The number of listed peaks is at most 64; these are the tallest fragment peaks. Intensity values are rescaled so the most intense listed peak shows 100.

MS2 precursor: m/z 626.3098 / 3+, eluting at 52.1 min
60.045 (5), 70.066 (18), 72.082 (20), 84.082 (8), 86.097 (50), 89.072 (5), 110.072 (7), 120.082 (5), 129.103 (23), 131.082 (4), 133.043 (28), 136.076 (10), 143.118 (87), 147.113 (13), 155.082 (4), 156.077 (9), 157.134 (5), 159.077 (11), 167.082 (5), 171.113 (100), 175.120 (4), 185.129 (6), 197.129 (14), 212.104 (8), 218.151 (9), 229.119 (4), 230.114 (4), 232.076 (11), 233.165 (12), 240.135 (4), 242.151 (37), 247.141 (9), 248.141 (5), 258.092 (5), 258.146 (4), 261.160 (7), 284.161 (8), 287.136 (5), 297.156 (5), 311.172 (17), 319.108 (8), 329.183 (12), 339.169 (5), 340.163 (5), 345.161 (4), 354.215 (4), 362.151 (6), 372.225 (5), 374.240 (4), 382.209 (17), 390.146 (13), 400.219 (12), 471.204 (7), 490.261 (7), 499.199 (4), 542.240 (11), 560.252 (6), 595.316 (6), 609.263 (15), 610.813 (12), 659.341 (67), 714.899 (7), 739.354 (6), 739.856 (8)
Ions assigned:
60.045 Imm-S
70.066 Imm-P
72.082 Imm-V
84.082 Imm-K-NH3
86.097 Imm-L/I
110.072 Imm-H
129.103 y1-H2O
131.082 AS-CO internal
133.043 Imm-C(cam)
143.118 a2
147.113 y1
155.082 PG internal
157.134 LA-CO internal
159.077 AS internal
171.113 b2
185.129 LA internal
212.104 ASA-H2O internal
218.151 y2
230.114 ASA internal
232.076 AC[Carbamidomethyl] internal
242.151 b3
258.092 C[Carbamidomethyl]P internal
311.172 b4-H2O
319.108 SAC[Carbamidomethyl] internal
329.183 b4
339.169 PPGS internal
372.225 a5
374.240 y4
382.209 b5-H2O
390.146 ASAC[Carbamidomethyl] internal
400.219 b5
490.261 y9 2+
542.240 b6-H2O
560.252 b6
610.813 y12 2+
659.341 y13 2+
739.354 y14 2+
739.856 y14 2+ isotope
Suggested sequence: GLASAC[Carbamidomethyl]PPGSPGWQHGVAK
Est. probability: 99%
Elemental formula: C82H125N25O24S | Error: +1.4 ppm | Bonds covered: 10 of 18 | Protein match: Glycosyl transferase CAP10 domain-containing protein (CNAG_06813, J9VMI9) | Organism: Cryptococcus neoformans | Observed mass: 1875.908 Da | Stretches of unproven order: G1-L2, P8-S10, P11-H15, G16-V17

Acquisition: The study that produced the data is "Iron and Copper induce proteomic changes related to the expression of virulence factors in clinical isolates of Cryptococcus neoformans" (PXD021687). Organism: Cryptococcus neoformans VNI. Conditions of this sample: strain: clinical isolate 2807 (VNI); material: cytoplasmic protein extract of yeast cells; medium: minimal medium. Enzyme used for proteolysis: trypsin. Tandem mass spectra were obtained on Q Exactive HF.